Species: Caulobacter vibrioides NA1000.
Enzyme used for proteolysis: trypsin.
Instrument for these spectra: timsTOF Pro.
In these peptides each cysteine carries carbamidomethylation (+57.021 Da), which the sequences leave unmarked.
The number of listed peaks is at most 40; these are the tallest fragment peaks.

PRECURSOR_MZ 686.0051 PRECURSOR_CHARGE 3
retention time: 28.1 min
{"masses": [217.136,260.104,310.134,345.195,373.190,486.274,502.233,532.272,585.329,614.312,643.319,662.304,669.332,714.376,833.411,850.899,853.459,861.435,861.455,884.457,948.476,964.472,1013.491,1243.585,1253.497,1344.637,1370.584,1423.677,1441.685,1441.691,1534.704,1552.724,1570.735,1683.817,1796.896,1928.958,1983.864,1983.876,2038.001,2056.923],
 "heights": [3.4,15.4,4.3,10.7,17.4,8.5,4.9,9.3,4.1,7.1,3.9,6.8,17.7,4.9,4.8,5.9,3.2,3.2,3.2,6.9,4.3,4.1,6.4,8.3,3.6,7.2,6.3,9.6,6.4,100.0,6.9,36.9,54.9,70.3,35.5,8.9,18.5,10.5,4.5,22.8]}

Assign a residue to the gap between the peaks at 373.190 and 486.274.
That is a gap of 113.084, so it matches leucine or isoleucine (L/I) (residue mass 113.084).

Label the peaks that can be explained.
mz,ion
532.272,y(4)
669.332,y(5) +H
884.457,y(7) +SK
1013.491,y(8) +E
1243.585,y(10) +ET
1344.637,y(11) +T
1441.691,y(12) +P
1570.735,y(13) +E
1683.817,y(14) +I
1796.896,y(15) +L
964.472,y(16)++ +M
643.319,y(16)+++
260.104,b(3) +GAM
373.190,b(4) +L
486.274,b(5) +I
1423.677,y(12)-H2O
1552.724,y(13)-H2O
833.411,y(14)-H2O++
345.195,a(4)

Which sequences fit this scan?
GAMLIEPTETESKHELDR - 99%